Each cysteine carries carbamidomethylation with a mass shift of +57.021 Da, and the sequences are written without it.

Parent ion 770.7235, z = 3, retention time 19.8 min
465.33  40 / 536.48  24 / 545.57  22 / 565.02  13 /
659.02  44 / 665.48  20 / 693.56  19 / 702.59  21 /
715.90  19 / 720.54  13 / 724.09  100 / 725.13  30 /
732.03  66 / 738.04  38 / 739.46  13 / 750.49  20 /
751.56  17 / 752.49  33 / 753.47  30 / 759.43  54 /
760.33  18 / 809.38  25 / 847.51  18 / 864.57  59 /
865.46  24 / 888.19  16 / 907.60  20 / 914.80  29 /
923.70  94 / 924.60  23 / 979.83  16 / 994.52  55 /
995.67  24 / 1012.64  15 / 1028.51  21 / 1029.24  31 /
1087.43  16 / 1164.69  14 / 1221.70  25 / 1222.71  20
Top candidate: HSKPTQANPQGGISNQEAPIHV
P(correct): 99%
Modified residues: none; Formula: C98H156N32O33; Precursor mass error: -1.1 ppm; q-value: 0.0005; Protein: Large ribosomal subunit protein uL24 (rplX, P0CI78); Neutral mass: 2309.149 Da; Specificity: one end was not made by the enzyme; Order not shown by the fragments: S2-K3, P4-A7, P9-Q10, G12-I13, P19-I20
Fragment annotation: 465.33 -> y4, 536.48 -> y5, 545.57 -> b10++, 565.02 -> b11-H2O++, 659.02 -> b13++, 665.48 -> y6, 693.56 -> b14-H2O++, 702.59 -> b14++, 724.09 -> y14++, 732.03 -> b21+++, 750.49 -> b7, 759.43 -> b15++, 847.51 -> b8-NH3, 864.57 -> b8, 865.46 -> b8 M+1, 888.19 -> b17++, 907.60 -> y8, 923.70 -> b18++, 979.83 -> y19++, 994.52 -> y9, 995.67 -> y9 M+1, 1028.51 -> b20++, 1087.43 -> y21++, 1164.69 -> y11, 1221.70 -> y12, 1222.71 -> y12 M+1

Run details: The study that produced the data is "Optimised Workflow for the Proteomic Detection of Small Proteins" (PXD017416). This one is from Bacillus subtilis subsp. subtilis str. 168. Sample details: strain: 168 trp+; material: cells (intracellular proteins); extract: Lys-C digest; method: LTQ Orbitrap Elite, CID. The method of fragmentation was CID. The fragment scans are low resolution (about ±0.5 m/z).